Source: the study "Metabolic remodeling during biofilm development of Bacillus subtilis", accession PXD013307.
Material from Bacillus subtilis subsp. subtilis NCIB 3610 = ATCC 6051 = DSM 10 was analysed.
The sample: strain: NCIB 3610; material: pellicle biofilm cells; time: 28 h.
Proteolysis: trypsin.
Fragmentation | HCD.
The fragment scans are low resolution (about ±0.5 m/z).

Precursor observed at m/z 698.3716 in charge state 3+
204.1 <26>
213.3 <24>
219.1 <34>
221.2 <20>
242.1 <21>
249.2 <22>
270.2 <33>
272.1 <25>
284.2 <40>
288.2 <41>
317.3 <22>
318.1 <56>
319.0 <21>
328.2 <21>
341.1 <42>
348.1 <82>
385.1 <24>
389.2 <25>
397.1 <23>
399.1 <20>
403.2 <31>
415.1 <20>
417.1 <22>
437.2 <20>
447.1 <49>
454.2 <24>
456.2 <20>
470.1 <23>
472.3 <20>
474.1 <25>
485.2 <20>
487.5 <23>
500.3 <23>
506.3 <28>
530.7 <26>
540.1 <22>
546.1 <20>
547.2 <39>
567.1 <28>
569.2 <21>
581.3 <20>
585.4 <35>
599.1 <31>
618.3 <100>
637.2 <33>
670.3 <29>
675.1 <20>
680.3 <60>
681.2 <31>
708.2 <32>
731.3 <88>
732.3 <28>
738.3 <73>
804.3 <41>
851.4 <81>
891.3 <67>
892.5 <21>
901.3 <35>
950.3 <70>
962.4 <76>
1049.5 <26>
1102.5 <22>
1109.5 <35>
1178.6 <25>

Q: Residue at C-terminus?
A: The residue is lysine (K).

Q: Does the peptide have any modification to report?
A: Yes. Modification entry: carbamidomethylation on C5.

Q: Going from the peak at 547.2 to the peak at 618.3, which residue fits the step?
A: Measured gap 71.1 versus residue mass 71.0: a match to alanine (A).

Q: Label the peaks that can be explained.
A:
* 204.1 = y2
* 284.2 = b3
* 317.3 = y3
* 385.1 = b4
* 547.2 = y5
* 618.3 = y6
* 708.2 = b6
* 731.3 = y7
* 732.3 = y7 M+1
* 738.3 = b15^2+
* 901.3 = y9
* 962.4 = y19^2+
* 1102.5 = y12

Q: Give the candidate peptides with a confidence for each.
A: IGITC(cam)YPSVGGSGIIATELGK
Certainty: 99%
Also possible: n/a

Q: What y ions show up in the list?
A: y2, y3, y5, y6, y7, y9, y12 and y19.

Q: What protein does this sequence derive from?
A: N-acetyl-alpha-D-glucosaminyl L-malate synthase (bshA, P42982), residues 6 to 26.

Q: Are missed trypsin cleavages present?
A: The peptide contains none.

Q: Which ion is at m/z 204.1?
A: m/z 204.1 is assigned as y2, that is, the last 2 residues (GK), charge 1+.